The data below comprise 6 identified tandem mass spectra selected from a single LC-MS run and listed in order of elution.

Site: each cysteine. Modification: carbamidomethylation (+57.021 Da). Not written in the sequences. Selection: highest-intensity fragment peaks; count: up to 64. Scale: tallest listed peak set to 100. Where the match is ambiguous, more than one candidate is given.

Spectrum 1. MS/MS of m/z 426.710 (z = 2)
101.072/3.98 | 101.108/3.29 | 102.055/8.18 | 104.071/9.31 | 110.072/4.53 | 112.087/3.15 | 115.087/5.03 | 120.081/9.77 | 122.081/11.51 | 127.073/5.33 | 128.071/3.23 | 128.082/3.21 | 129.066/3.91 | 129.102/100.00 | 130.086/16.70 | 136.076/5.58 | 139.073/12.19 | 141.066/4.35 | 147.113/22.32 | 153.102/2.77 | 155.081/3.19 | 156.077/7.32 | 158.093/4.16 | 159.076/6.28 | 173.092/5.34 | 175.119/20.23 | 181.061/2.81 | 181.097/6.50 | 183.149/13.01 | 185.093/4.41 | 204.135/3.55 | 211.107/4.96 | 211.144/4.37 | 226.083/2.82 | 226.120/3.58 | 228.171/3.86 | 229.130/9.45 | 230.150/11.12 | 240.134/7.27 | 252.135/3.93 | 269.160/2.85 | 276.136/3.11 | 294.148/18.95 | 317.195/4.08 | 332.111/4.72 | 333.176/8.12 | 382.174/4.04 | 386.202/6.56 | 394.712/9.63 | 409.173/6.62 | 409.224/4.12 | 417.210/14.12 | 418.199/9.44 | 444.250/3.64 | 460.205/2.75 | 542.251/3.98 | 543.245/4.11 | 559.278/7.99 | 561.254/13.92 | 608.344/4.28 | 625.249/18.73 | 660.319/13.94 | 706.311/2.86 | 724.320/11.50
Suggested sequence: KVTDDM[Oxidation]K
Match probability: 99%
Runners-up: -
Modified residues: oxidation on M6 | Matched intensity: 53%
Labelled peaks:
101.072/3.98 [?] | 101.108/3.29 [a1] | 102.055/8.18 [?] | 104.071/9.31 [?] | 110.072/4.53 [?] | 112.087/3.15 [?] | 115.087/5.03 [?] | 120.081/9.77 [?] | 122.081/11.51 [?] | 127.073/5.33 [?] | 128.071/3.23 [?] | 128.082/3.21 [?] | 129.066/3.91 [?] | 129.102/100.00 [y1-H2O] | 130.086/16.70 [y1-NH3] | 136.076/5.58 [?] | 139.073/12.19 [?] | 141.066/4.35 [?] | 147.113/22.32 [y1] | 153.102/2.77 [?] | 155.081/3.19 [?] | 156.077/7.32 [?] | 158.093/4.16 [?] | 159.076/6.28 [?] | 173.092/5.34 [?] | 175.119/20.23 [?] | 181.061/2.81 [?] | 181.097/6.50 [?] | 183.149/13.01 [?] | 185.093/4.41 [?] | 204.135/3.55 [?] | 211.107/4.96 [?] | 211.144/4.37 [b2-NH3] | 226.083/2.82 [?] | 226.120/3.58 [?] | 228.171/3.86 [b2] | 229.130/9.45 [?] | 230.150/11.12 [y2-CH4SO] | 240.134/7.27 [?] | 252.135/3.93 [?] | 269.160/2.85 [?] | 276.136/3.11 [y2-H2O] | 294.148/18.95 [y2] | 317.195/4.08 [?] | 332.111/4.72 [int TDD] | 333.176/8.12 [?] | 382.174/4.04 [?] | 386.202/6.56 [?] | 394.712/9.63 [p-CH4SO++] | 409.173/6.62 [y3] | 409.224/4.12 [?] | 417.210/14.12 [?] | 418.199/9.44 [p-NH3++] | 444.250/3.64 [b4] | 460.205/2.75 [y4-CH4SO] | 542.251/3.98 [b5-NH3] | 543.245/4.11 [?] | 559.278/7.99 [b5] | 561.254/13.92 [y5-CH4SO] | 608.344/4.28 [?] | 625.249/18.73 [y5] | 660.319/13.94 [y6-CH4SO] | 706.311/2.86 [b6] | 724.320/11.50 [y6]

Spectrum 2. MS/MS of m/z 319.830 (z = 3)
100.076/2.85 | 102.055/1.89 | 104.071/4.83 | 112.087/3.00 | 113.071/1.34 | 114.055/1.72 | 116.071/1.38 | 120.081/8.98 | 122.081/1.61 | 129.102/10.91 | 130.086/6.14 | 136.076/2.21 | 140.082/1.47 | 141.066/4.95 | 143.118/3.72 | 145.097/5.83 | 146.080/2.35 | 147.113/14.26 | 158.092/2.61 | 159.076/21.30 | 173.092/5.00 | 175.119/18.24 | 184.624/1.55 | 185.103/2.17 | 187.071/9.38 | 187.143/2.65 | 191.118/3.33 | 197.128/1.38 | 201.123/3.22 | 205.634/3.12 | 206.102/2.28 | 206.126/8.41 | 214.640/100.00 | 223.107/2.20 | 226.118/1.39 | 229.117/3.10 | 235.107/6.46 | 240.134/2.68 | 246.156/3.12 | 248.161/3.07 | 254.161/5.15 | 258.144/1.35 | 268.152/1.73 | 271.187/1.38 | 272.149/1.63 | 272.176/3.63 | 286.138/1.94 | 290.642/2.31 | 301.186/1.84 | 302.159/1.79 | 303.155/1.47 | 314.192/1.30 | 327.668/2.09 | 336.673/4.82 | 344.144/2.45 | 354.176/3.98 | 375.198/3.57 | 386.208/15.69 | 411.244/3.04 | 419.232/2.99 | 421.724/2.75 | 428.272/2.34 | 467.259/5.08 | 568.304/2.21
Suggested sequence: DAVEDPRR
Match probability: 99%
Runners-up: -
Modified residues: none | Matched intensity: 59%
Labelled peaks:
100.076/2.85 [?] | 102.055/1.89 [Imm-E] | 104.071/4.83 [?] | 112.087/3.00 [Imm-R-NH3] | 113.071/1.34 [?] | 114.055/1.72 [?] | 116.071/1.38 [?] | 120.081/8.98 [?] | 122.081/1.61 [?] | 129.102/10.91 [?] | 130.086/6.14 [?] | 136.076/2.21 [?] | 140.082/1.47 [?] | 141.066/4.95 [?] | 143.118/3.72 [?] | 145.097/5.83 [?] | 146.080/2.35 [?] | 147.113/14.26 [?] | 158.092/2.61 [y1-NH3] | 159.076/21.30 [a2] | 173.092/5.00 [?] | 175.119/18.24 [y1] | 184.624/1.55 [?] | 185.103/2.17 [?] | 187.071/9.38 [b2] | 187.143/2.65 [?] | 191.118/3.33 [?] | 197.128/1.38 [?] | 201.123/3.22 [int VE-CO] | 205.634/3.12 [?] | 206.102/2.28 [?] | 206.126/8.41 [y3-NH3++] | 214.640/100.00 [y3++] | 223.107/2.20 [?] | 226.118/1.39 [?] | 229.117/3.10 [int VE] | 235.107/6.46 [?] | 240.134/2.68 [?] | 246.156/3.12 [?] | 248.161/3.07 [?] | 254.161/5.15 [int PR] | 258.144/1.35 [a3] | 268.152/1.73 [?] | 271.187/1.38 [?] | 272.149/1.63 [?] | 272.176/3.63 [?] | 286.138/1.94 [b3] | 290.642/2.31 [?] | 301.186/1.84 [?] | 302.159/1.79 [?] | 303.155/1.47 [?] | 314.192/1.30 [y2-NH3] | 327.668/2.09 [y5-H2O++] | 336.673/4.82 [y5++] | 344.144/2.45 [int VED] | 354.176/3.98 [?] | 375.198/3.57 [?] | 386.208/15.69 [y6++] | 411.244/3.04 [y3-NH3] | 419.232/2.99 [?] | 421.724/2.75 [y7++] | 428.272/2.34 [y3] | 467.259/5.08 [?] | 568.304/2.21 [?]

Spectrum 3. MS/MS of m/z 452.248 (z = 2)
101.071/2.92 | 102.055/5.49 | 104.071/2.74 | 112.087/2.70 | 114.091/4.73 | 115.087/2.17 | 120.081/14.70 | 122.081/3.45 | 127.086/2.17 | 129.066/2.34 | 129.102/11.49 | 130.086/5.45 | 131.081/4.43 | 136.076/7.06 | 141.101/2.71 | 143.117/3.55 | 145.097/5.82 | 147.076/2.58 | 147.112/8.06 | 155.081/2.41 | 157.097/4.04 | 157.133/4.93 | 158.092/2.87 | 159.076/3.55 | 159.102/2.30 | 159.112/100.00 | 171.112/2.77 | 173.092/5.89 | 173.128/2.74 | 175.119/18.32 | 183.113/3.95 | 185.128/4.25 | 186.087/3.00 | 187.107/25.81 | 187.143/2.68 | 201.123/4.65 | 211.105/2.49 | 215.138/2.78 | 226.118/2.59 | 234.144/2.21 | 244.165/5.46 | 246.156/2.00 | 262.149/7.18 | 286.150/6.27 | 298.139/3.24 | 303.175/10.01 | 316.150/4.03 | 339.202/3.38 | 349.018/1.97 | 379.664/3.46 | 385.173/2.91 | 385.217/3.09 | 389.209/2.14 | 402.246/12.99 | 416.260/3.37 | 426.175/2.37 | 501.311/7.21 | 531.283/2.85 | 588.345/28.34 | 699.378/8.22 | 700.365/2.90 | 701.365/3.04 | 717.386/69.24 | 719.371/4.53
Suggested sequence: SVESVVQR
Match probability: 99%
Runners-up: -
Modified residues: none | Matched intensity: 63%
Labelled peaks:
101.071/2.92 [Imm-Q] | 102.055/5.49 [Imm-E] | 104.071/2.74 [?] | 112.087/2.70 [Imm-R-NH3] | 114.091/4.73 [?] | 115.087/2.17 [?] | 120.081/14.70 [?] | 122.081/3.45 [?] | 127.086/2.17 [?] | 129.066/2.34 [?] | 129.102/11.49 [?] | 130.086/5.45 [?] | 131.081/4.43 [?] | 136.076/7.06 [?] | 141.101/2.71 [?] | 143.117/3.55 [?] | 145.097/5.82 [?] | 147.076/2.58 [?] | 147.112/8.06 [?] | 155.081/2.41 [?] | 157.097/4.04 [?] | 157.133/4.93 [?] | 158.092/2.87 [y1-NH3] | 159.076/3.55 [?] | 159.102/2.30 [?] | 159.112/100.00 [a2] | 171.112/2.77 [?] | 173.092/5.89 [?] | 173.128/2.74 [?] | 175.119/18.32 [y1] | 183.113/3.95 [?] | 185.128/4.25 [?] | 186.087/3.00 [?] | 187.107/25.81 [b2] | 187.143/2.68 [?] | 201.123/4.65 [?] | 211.105/2.49 [?] | 215.138/2.78 [?] | 226.118/2.59 [?] | 234.144/2.21 [?] | 244.165/5.46 [?] | 246.156/2.00 [?] | 262.149/7.18 [?] | 286.150/6.27 [y2-NH3] | 298.139/3.24 [b3-H2O] | 303.175/10.01 [y2] | 316.150/4.03 [b3] | 339.202/3.38 [?] | 349.018/1.97 [?] | 379.664/3.46 [?] | 385.173/2.91 [b4-H2O] | 385.217/3.09 [y3-NH3] | 389.209/2.14 [?] | 402.246/12.99 [y3] | 416.260/3.37 [?] | 426.175/2.37 [?] | 501.311/7.21 [y4] | 531.283/2.85 [?] | 588.345/28.34 [y5] | 699.378/8.22 [y6-H2O] | 700.365/2.90 [y6-NH3] | 701.365/3.04 [?] | 717.386/69.24 [y6] | 719.371/4.53 [?]

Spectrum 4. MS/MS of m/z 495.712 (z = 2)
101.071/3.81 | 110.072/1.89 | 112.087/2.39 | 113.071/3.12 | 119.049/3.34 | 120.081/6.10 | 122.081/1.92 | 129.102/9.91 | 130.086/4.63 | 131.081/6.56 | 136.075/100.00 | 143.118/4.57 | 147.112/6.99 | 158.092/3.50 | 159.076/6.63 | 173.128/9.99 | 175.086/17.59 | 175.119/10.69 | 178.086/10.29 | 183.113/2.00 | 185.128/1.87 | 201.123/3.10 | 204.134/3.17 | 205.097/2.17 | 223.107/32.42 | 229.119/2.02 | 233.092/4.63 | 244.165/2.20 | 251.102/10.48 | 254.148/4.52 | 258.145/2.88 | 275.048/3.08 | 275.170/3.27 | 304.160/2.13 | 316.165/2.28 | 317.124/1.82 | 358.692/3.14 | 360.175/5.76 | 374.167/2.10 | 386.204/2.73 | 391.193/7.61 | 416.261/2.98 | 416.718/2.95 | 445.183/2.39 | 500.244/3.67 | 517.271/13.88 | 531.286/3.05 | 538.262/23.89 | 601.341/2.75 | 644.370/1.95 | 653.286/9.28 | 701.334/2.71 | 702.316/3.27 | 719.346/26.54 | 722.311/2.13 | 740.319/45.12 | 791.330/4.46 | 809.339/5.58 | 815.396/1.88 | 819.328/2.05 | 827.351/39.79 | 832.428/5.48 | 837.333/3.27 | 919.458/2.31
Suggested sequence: YSSDFSER
Match probability: 99%
Runners-up: -
Modified residues: none | Matched intensity: 58%
Labelled peaks:
101.071/3.81 [?] | 110.072/1.89 [?] | 112.087/2.39 [Imm-R-NH3] | 113.071/3.12 [?] | 119.049/3.34 [?] | 120.081/6.10 [Imm-F] | 122.081/1.92 [?] | 129.102/9.91 [?] | 130.086/4.63 [?] | 131.081/6.56 [?] | 136.075/100.00 [Imm-Y] | 143.118/4.57 [?] | 147.112/6.99 [?] | 158.092/3.50 [y1-NH3] | 159.076/6.63 [?] | 173.128/9.99 [?] | 175.086/17.59 [?] | 175.119/10.69 [y1] | 178.086/10.29 [?] | 183.113/2.00 [?] | 185.128/1.87 [?] | 201.123/3.10 [?] | 204.134/3.17 [?] | 205.097/2.17 [?] | 223.107/32.42 [a2] | 229.119/2.02 [?] | 233.092/4.63 [b2-H2O] | 244.165/2.20 [?] | 251.102/10.48 [b2] | 254.148/4.52 [?] | 258.145/2.88 [?] | 275.048/3.08 [?] | 275.170/3.27 [?] | 304.160/2.13 [y2] | 316.165/2.28 [?] | 317.124/1.82 [?] | 358.692/3.14 [?] | 360.175/5.76 [?] | 374.167/2.10 [y3-NH3] | 386.204/2.73 [?] | 391.193/7.61 [y3] | 416.261/2.98 [?] | 416.718/2.95 [?] | 445.183/2.39 [?] | 500.244/3.67 [?] | 517.271/13.88 [?] | 531.286/3.05 [?] | 538.262/23.89 [y4] | 601.341/2.75 [?] | 644.370/1.95 [?] | 653.286/9.28 [y5] | 701.334/2.71 [?] | 702.316/3.27 [?] | 719.346/26.54 [?] | 722.311/2.13 [y6-H2O] | 740.319/45.12 [y6] | 791.330/4.46 [?] | 809.339/5.58 [y7-H2O] | 815.396/1.88 [?] | 819.328/2.05 [?] | 827.351/39.79 [y7] | 832.428/5.48 [?] | 837.333/3.27 [?] | 919.458/2.31 [?]

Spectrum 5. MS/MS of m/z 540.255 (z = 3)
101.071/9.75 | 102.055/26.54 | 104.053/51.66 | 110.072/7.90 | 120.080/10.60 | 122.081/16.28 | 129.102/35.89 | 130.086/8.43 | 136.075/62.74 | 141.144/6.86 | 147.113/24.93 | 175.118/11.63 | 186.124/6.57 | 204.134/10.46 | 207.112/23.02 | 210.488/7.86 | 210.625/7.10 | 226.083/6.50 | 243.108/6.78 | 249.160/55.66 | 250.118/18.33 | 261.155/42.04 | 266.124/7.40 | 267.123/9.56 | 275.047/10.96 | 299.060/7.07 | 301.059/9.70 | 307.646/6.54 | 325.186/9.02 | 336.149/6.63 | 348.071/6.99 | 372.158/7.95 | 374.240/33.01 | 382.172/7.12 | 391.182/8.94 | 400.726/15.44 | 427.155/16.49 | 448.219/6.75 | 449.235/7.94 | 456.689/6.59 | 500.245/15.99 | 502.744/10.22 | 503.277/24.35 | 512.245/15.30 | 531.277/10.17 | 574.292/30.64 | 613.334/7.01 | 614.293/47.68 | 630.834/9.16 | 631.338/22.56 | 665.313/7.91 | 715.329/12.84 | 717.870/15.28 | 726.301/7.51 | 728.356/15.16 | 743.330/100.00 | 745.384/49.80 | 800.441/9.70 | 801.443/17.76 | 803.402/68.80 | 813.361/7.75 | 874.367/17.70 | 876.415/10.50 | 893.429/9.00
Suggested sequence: VREDNEMNQEIGGK
Match probability: 99%
Runners-up: -
Modified residues: none | Matched intensity: 50%
Labelled peaks:
101.071/9.75 [Imm-Q] | 102.055/26.54 [Imm-E] | 104.053/51.66 [Imm-M] | 110.072/7.90 [?] | 120.080/10.60 [b2-NH3++] | 122.081/16.28 [?] | 129.102/35.89 [y1-H2O] | 130.086/8.43 [y1-NH3] | 136.075/62.74 [?] | 141.144/6.86 [?] | 147.113/24.93 [y1] | 175.118/11.63 [?] | 186.124/6.57 [y2-H2O] | 204.134/10.46 [y2] | 207.112/23.02 [?] | 210.488/7.86 [?] | 210.625/7.10 [?] | 226.083/6.50 [?] | 243.108/6.78 [int NQ] | 249.160/55.66 [?] | 250.118/18.33 [?] | 261.155/42.04 [y3] | 266.124/7.40 [?] | 267.123/9.56 [?] | 275.047/10.96 [?] | 299.060/7.07 [?] | 301.059/9.70 [?] | 307.646/6.54 [b5++] | 325.186/9.02 [?] | 336.149/6.63 [?] | 348.071/6.99 [?] | 372.158/7.95 [?] | 374.240/33.01 [y4] | 382.172/7.12 [?] | 391.182/8.94 [?] | 400.726/15.44 [?] | 427.155/16.49 [?] | 448.219/6.75 [?] | 449.235/7.94 [?] | 456.689/6.59 [?] | 500.245/15.99 [b4] | 502.744/10.22 [?] | 503.277/24.35 [y5] | 512.245/15.30 [?] | 531.277/10.17 [?] | 574.292/30.64 [?] | 613.334/7.01 [y6-H2O] | 614.293/47.68 [b5] | 630.834/9.16 [?] | 631.338/22.56 [y6] | 665.313/7.91 [?] | 715.329/12.84 [?] | 717.870/15.28 [?] | 726.301/7.51 [b6-NH3] | 728.356/15.16 [y7-NH3] | 743.330/100.00 [b6] | 745.384/49.80 [y7] | 800.441/9.70 [?] | 801.443/17.76 [?] | 803.402/68.80 [?] | 813.361/7.75 [?] | 874.367/17.70 [b7] | 876.415/10.50 [y8] | 893.429/9.00 [?]

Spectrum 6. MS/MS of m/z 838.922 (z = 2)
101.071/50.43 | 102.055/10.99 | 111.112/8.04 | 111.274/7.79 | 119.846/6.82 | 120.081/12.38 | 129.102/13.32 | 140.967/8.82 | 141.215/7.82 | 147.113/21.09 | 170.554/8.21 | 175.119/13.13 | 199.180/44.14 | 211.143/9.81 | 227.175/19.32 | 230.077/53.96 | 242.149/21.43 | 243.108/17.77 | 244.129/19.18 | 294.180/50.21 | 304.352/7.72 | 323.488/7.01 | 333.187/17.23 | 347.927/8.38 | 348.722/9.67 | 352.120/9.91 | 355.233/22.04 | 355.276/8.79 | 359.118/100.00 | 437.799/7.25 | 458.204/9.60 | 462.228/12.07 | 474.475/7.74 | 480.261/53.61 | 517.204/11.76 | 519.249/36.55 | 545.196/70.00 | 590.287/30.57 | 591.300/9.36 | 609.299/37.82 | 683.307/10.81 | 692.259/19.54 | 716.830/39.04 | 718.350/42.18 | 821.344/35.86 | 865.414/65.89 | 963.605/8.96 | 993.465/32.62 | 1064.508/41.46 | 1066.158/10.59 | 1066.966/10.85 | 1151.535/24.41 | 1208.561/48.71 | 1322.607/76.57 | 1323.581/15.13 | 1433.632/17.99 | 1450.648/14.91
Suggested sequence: ILQNGSAQFQAGEGTR
Match probability: 99%
Runners-up: -
Modified residues: none | Matched intensity: 51%
Labelled peaks:
101.071/50.43 [Imm-Q] | 102.055/10.99 [Imm-E] | 111.112/8.04 [?] | 111.274/7.79 [?] | 119.846/6.82 [?] | 120.081/12.38 [Imm-F] | 129.102/13.32 [?] | 140.967/8.82 [?] | 141.215/7.82 [?] | 147.113/21.09 [?] | 170.554/8.21 [?] | 175.119/13.13 [y1] | 199.180/44.14 [a2] | 211.143/9.81 [?] | 227.175/19.32 [b2] | 230.077/53.96 [?] | 242.149/21.43 [int LQ] | 243.108/17.77 [int QN] | 244.129/19.18 [?] | 294.180/50.21 [?] | 304.352/7.72 [?] | 323.488/7.01 [?] | 333.187/17.23 [y3] | 347.927/8.38 [?] | 348.722/9.67 [?] | 352.120/9.91 [?] | 355.233/22.04 [b3] | 355.276/8.79 [?] | 359.118/100.00 [?] | 437.799/7.25 [?] | 458.204/9.60 [?] | 462.228/12.07 [y4] | 474.475/7.74 [?] | 480.261/53.61 [?] | 517.204/11.76 [?] | 519.249/36.55 [y5] | 545.196/70.00 [?] | 590.287/30.57 [y6] | 591.300/9.36 [?] | 609.299/37.82 [?] | 683.307/10.81 [?] | 692.259/19.54 [?] | 716.830/39.04 [y14-H2O++] | 718.350/42.18 [y7] | 821.344/35.86 [?] | 865.414/65.89 [y8] | 963.605/8.96 [?] | 993.465/32.62 [y9] | 1064.508/41.46 [y10] | 1066.158/10.59 [?] | 1066.966/10.85 [?] | 1151.535/24.41 [y11] | 1208.561/48.71 [y12] | 1322.607/76.57 [y13] | 1323.581/15.13 [?] | 1433.632/17.99 [y14-NH3] | 1450.648/14.91 [y14]

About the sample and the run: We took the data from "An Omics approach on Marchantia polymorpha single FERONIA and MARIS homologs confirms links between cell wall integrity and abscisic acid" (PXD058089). Sample: Marchantia polymorpha. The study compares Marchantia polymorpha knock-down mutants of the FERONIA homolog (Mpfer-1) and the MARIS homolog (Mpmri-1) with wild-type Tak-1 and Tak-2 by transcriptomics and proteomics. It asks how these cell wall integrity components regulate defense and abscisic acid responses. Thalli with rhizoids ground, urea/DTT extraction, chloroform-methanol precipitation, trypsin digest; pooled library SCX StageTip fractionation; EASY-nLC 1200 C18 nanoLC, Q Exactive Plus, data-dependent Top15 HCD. Recorded for this sample: run type: fraction series; material: thallus with rhizoids; pooled conditions: Tak-1, Tak-2, Mpfer-1, Mpmri-1; extract: strong cation exchange fractionation; fraction: SCX fraction 6. The protease here was trypsin. Spectra were acquired by HCD fragmentation; the instrument was Q Exactive Plus.